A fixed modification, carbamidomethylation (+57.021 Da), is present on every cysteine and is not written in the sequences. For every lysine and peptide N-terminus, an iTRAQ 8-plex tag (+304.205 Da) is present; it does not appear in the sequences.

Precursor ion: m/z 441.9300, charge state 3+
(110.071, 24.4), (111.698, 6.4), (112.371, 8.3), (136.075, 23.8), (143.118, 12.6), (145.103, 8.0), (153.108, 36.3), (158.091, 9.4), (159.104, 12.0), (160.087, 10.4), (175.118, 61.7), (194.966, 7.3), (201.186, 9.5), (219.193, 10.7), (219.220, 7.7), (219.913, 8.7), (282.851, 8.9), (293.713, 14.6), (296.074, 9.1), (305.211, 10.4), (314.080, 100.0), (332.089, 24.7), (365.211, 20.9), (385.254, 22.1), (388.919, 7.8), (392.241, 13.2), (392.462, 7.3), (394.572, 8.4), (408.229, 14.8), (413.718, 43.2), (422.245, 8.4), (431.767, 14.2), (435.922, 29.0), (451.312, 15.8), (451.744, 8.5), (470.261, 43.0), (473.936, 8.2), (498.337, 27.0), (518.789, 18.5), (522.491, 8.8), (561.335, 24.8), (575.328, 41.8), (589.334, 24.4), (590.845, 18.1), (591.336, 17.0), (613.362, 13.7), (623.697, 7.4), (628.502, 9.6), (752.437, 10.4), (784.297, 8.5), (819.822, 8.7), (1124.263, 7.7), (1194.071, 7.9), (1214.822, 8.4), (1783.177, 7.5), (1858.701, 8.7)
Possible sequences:
  SYRDLPLR	high, 90%
Molecular formula: C52[13C]7H98N17[15N]O16; Intensity explained: 38%; Bond coverage: 6 of 7; Stretches of unproven order: Y2-R3
Fragment matches: y1 175.118, y3 385.254, y4 498.337, y5 613.362, b1 392.241, b4^2+ 413.718, b5^2+ 470.261, b6^2+ 518.789, b7^2+ 575.328, y1-NH3 158.091, y6-NH3 752.437, p-H2O^3+ 435.922, imm. Y 136.075, tag ion 305.211

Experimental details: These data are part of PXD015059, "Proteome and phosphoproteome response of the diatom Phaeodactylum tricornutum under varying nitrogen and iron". organism=Phaeodactylum tricornutum. Recorded for this sample: material: cells; fraction: fraction 2. What were the spectra measured on? LTQ Orbitrap Velos.